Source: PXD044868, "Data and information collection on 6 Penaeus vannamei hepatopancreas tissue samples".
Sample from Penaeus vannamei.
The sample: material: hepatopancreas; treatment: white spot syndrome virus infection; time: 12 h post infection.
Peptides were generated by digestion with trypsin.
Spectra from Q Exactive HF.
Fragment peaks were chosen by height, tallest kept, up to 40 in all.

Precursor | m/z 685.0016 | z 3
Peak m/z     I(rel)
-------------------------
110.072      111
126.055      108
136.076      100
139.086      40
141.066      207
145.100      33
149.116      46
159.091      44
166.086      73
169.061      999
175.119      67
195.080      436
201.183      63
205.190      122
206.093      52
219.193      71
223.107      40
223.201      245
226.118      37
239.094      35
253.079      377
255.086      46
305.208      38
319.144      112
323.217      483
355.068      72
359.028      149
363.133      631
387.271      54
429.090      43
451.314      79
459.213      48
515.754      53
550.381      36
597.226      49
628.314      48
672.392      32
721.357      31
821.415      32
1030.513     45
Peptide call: [iTRAQ8plex]-WEHC[Carbamidomethyl]LPQANYNLGF
How sure: 0.75
Close rivals: none in contention
Fragment ions:
  110.07 H immonium
  136.08 Y immonium
  159.09 W immonium
  166.09 y1
  223.11 y2
  459.21 b4++
  515.75 b5++
  628.31 b7++
  1030.51 b5